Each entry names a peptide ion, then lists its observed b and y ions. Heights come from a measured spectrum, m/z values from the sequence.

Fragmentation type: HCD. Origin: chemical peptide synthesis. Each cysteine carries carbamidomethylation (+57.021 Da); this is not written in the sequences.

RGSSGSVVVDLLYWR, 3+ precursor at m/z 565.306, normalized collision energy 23
  175.119 [103] (y1)
  316.162 [103] (b7²⁺)
  361.198 [241] (y2)
  365.696 [517] (b8²⁺)
  375.719 [69] (y5²⁺)
  415.230 [241] (b9²⁺)
  472.743 [310] (b10²⁺)
  482.766 [103] (y7²⁺)
  524.262 [1000] (y3)
  529.285 [276] (b11²⁺)
  532.247 [138] (b6)
  585.828 [138] (b12²⁺)
  631.316 [931] (b7)
  637.346 [759] (y4)
  730.384 [759] (b8)
  740.893 [172] (y13²⁺)
  750.430 [276] (y5)
  829.453 [138] (b9)
  865.457 [724] (y6)
  944.480 [517] (b10)
  964.525 [414] (y7)
  1057.564 [172] (b11)
  1063.594 [69] (y8)

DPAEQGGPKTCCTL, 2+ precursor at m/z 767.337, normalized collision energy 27
  132.102 [50] (y1)
  213.087 [430] (b2)
  233.150 [480] (y2)
  284.124 [830] (b3)
  393.180 [230] (y3)
  413.167 [1000] (b4)
  491.235 [20] (b10²⁺)
  541.225 [610] (b5)
  553.211 [110] (y4)
  561.258 [50] (y10²⁺)
  571.251 [130] (b11²⁺)
  598.247 [290] (b6)
  625.779 [50] (y11²⁺)
  651.266 [230] (b12²⁺)
  654.259 [90] (y5)
  655.268 [290] (b7)
  661.297 [30] (y12²⁺)
  701.790 [330] (b13²⁺)
  709.824 [250] (y13²⁺)
  752.321 [20] (b8)
  879.406 [400] (y7)
  880.416 [180] (b9)
  936.428 [350] (y8)
  981.464 [130] (b10)
  993.449 [970] (y9)
  1121.508 [380] (y10)
  1141.494 [180] (b11)
  1250.550 [240] (y11)
  1301.525 [130] (b12)
  1321.588 [90] (y12)

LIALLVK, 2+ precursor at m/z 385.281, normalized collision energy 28
  147.113 [60] (y1)
  227.175 [170] (b2)
  246.181 [150] (y2)
  298.213 [330] (b3)
  359.265 [90] (y3)
  411.297 [40] (b4)
  472.349 [70] (y4)
  543.386 [1000] (y5)
  656.471 [270] (y6)

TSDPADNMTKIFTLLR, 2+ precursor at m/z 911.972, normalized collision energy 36
  175.119 [440] (y1)
  189.087 [90] (b2)
  288.203 [130] (y2)
  304.114 [220] (b3)
  401.167 [60] (b4)
  401.287 [140] (y3)
  472.204 [50] (b5)
  502.335 [320] (y4)
  561.839 [10] (y9²⁺)
  587.231 [50] (b6)
  618.860 [120] (y10²⁺)
  649.403 [920] (y5)
  676.374 [170] (y11²⁺)
  701.274 [80] (b7)
  711.892 [170] (y12²⁺)
  760.419 [830] (y13²⁺)
  762.487 [980] (y6)
  817.932 [60] (y14²⁺)
  832.314 [20] (b8)
  861.448 [10] (y15²⁺)
  890.582 [660] (y7)
  991.630 [1000] (y8)
  1122.670 [430] (y9)
  1236.713 [530] (y10)
  1351.740 [360] (y11)
  1422.777 [190] (y12)
  1519.830 [190] (y13)

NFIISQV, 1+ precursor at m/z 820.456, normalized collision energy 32
  246.145 [60] (y2)
  262.119 [640] (b2)
  333.177 [80] (y3)
  375.203 [1000] (b3)
  446.261 [20] (y4)
  488.287 [60] (b4)
  575.319 [20] (b5)

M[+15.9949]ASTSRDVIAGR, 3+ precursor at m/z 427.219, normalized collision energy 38
  175.119 [620] (y1)
  208.634 [20] (y4²⁺)
  219.080 [140] (b2)
  232.140 [230] (y2)
  303.178 [1000] (y3)
  383.163 [20] (b7²⁺)
  393.733 [60] (y7²⁺)
  407.159 [10] (b4)
  416.262 [710] (y4)
  437.249 [340] (y8²⁺)
  487.773 [440] (y9²⁺)
  515.330 [520] (y5)
  531.289 [900] (y10²⁺)
  566.807 [460] (y11²⁺)
  630.357 [470] (y6)
  765.320 [30] (b7)

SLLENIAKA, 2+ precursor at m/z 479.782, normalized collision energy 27
  201.123 [460] (b2)
  218.150 [100] (y2)
  289.187 [80] (y3)
  314.207 [70] (b3)
  379.724 [120] (y7²⁺)
  402.271 [30] (y4)
  436.266 [30] (y8²⁺)
  443.250 [20] (b4)
  516.314 [170] (y5)
  557.293 [10] (b5)
  645.357 [370] (y6)
  670.377 [30] (b6)
  741.414 [40] (b7)
  758.441 [1000] (y7)
  871.525 [20] (y8)

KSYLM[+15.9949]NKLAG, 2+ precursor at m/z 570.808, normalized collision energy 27
  147.076 [130] (y2)
  216.134 [160] (b2)
  260.160 [100] (y3)
  379.198 [70] (b3)
  388.255 [130] (y4)
  441.231 [110] (b7²⁺)
  492.282 [100] (b4)
  497.773 [1000] (b8²⁺)
  502.298 [70] (y5)
  533.292 [660] (b9²⁺)
  639.317 [100] (b5)
  649.334 [150] (y6)
  753.360 [180] (b6)
  762.418 [90] (y7)
  881.455 [370] (b7)
  925.481 [140] (y8)
  994.539 [210] (b8)
  1012.513 [420] (y9)

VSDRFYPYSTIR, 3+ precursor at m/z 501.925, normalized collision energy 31
  175.119 [120] (y1)
  187.108 [40] (b2)
  238.645 [10] (y4²⁺)
  288.203 [50] (y2)
  368.703 [350] (y6²⁺)
  384.687 [50] (b6²⁺)
  389.251 [130] (y3)
  433.214 [130] (b7²⁺)
  458.236 [80] (b4)
  476.283 [960] (y4)
  601.819 [100] (y9²⁺)
  605.304 [200] (b5)
  639.346 [600] (y5)
  659.333 [210] (y10²⁺)
  702.849 [1000] (y11²⁺)
  736.399 [740] (y6)
  768.367 [720] (b6)
  899.462 [20] (y7)
  1028.484 [20] (b8)
  1046.531 [10] (y8)

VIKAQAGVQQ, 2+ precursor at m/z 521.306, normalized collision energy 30
  213.160 [646] (b2)
  334.708 [62] (b7²⁺)
  341.255 [92] (b3)
  412.292 [154] (b4)
  431.225 [77] (y4)
  502.262 [123] (y5)
  540.350 [308] (b5)
  611.388 [261] (b6)
  630.321 [77] (y6)
  668.409 [215] (b7)
  701.358 [123] (y7)
  829.453 [1000] (y8)
  942.537 [123] (y9)

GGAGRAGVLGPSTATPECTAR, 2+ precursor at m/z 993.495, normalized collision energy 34
  175.119 [1000] (y1)
  399.210 [333] (b5)
  507.234 [667] (y4)
  733.330 [667] (y6)
  1190.547 [667] (y11)
  1247.568 [1000] (y12)
  1253.660 [667] (b15)
  1360.653 [667] (y13)
  1479.755 [333] (b17)

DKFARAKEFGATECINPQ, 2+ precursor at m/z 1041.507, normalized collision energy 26
  147.076 [60] (y1)
  244.129 [700] (y2)
  358.172 [180] (y3)
  618.336 [30] (b5)
  806.383 [120] (b14²⁺)
  817.468 [70] (b7)
  862.925 [150] (b15²⁺)
  919.946 [1000] (y16²⁺)
  946.510 [70] (b8)
  968.473 [120] (b17²⁺)
  983.994 [100] (y17²⁺)
  1093.579 [70] (b9)
  1221.637 [30] (b11)
  1451.728 [30] (b13)

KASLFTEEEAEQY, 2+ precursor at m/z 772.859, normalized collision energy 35
  182.081 [1000] (y1)
  200.139 [137] (b2)
  287.171 [112] (b3)
  310.140 [325] (y2)
  400.255 [188] (b4)
  547.324 [312] (b5)
  648.372 [250] (b6)
  777.414 [462] (b7)
  906.457 [575] (b8)
  1035.499 [675] (b9)
  1106.536 [500] (b10)
  1235.579 [162] (b11)